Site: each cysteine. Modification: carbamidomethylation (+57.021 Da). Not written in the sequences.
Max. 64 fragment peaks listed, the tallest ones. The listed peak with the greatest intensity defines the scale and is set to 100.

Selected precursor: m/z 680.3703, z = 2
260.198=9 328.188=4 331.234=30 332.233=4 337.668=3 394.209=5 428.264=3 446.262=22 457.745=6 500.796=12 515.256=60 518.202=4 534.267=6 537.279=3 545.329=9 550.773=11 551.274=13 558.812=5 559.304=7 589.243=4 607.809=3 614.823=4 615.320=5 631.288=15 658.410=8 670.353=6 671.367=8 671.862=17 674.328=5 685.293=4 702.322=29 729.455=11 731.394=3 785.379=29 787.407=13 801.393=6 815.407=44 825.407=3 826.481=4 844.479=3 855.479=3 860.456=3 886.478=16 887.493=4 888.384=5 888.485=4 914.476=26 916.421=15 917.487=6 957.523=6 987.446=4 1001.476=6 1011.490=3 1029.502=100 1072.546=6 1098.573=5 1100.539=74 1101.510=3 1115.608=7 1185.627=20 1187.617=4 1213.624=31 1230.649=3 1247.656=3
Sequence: IMDRDALVDAIK 99%
Theoretical neutral mass: 1358.7228 Da
Matched intensity: 78%
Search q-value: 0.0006
Neutral mass: 1358.726 Da
Order taken from the database: I1-M2
Peak annotations: y2 = 260.198 | LVD internal = 328.188 | y3 = 331.234 | y4 = 446.262 | b8²⁺ = 457.745 | y9²⁺ = 500.796 | b9²⁺ = 515.256 | MDRD internal = 518.202 | y5 = 545.329 | b10²⁺ = 550.773 | b10²⁺ M+1 = 551.274 | y11-H2O²⁺ = 614.823 | y11-NH3²⁺ = 615.320 | b5 = 631.288 | y6 = 658.410 | p-H2O²⁺ = 671.367 | p-NH3²⁺ = 671.862 | a6 = 674.328 | b6-NH3 = 685.293 | b6 = 702.322 | y7 = 729.455 | b7 = 815.407 | y8 = 844.479 | a8 = 886.478 | b8 = 914.476 | b9-H2O = 1011.490 | b9 = 1029.502 | a10 = 1072.546 | y10-NH3 = 1098.573 | b10 = 1100.539 | y10 = 1115.608 | a11 = 1185.627 | b11 = 1213.624

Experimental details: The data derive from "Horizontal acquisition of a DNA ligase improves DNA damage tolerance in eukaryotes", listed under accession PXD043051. The sample was prepared from Adineta vaga. Recorded for this sample: material: whole animal soluble protein extract. Digested with trypsin. Acquisition instrument: timsTOF Pro.